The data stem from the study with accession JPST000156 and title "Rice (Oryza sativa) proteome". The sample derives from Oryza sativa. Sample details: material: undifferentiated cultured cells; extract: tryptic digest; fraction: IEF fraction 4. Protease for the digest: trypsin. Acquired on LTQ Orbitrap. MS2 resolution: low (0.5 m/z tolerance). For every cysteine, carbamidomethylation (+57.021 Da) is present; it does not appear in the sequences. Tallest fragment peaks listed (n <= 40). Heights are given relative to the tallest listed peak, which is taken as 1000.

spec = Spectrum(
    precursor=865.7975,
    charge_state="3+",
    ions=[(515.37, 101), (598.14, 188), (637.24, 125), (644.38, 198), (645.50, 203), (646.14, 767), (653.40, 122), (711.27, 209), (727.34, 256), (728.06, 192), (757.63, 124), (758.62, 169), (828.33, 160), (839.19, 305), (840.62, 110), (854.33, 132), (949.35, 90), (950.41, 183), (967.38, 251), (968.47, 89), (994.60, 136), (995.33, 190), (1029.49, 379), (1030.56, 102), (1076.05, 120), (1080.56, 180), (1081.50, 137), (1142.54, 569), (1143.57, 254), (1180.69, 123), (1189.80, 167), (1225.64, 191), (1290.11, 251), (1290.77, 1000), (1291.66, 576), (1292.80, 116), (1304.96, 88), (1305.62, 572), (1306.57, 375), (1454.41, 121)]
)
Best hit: CRDLVLASGGLYPLLQQLNEHAK (99%)
Mods: only the fixed ones
Molecular formula: C114H187N33O34S
Precursor error: +2.6 ppm
Matched intensity: 78%
Bond coverage: 10 of 22
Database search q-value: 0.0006
Species: Oryza sativa
Neutral mass: 2594.371 Da
Annotation:
* 515.37 = b10++
* 598.14 = y5
* 644.38 = b5 or b12-H2O++
* 646.14 = y11++
* 653.40 = b12++
* 711.27 = y6
* 727.34 = y12++
* 758.62 = b14++
* 828.33 = b7
* 839.19 = y7
* 949.35 = y8-H2O
* 950.41 = y8-NH3
* 967.38 = y8
* 968.47 = y8 13C
* 1029.49 = b10
* 1030.56 = b10 13C
* 1080.56 = y9
* 1081.50 = y9 13C
* 1142.54 = b11
* 1143.57 = b11 13C
* 1180.69 = b21-H2O++
* 1189.80 = b21++
* 1290.77 = y11
* 1291.66 = y11 13C
* 1305.62 = b12
* 1306.57 = b12 13C